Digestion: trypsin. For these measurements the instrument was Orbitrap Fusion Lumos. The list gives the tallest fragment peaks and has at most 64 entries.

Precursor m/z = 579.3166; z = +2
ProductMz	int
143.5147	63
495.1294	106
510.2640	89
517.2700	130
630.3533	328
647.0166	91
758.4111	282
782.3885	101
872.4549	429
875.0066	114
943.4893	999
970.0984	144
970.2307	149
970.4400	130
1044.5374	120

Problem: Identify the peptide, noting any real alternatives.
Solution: LTANQLENVR, confident, 99%

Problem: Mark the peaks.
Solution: {"y4": 517.2700, "y5": 630.3533, "y6": 758.4111, "y7": 872.4549, "y8": 943.4893, "y9": 1044.5374, "b5-H2O": 510.2640}

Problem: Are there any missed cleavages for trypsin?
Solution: None.

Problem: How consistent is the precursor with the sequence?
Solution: m/z (calc) = 579.3173; error = -1.2 ppm.

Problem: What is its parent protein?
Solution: Ubiquitin carboxyl-terminal hydrolase (SS50377_13888, V6LMI8), residues 87 to 96.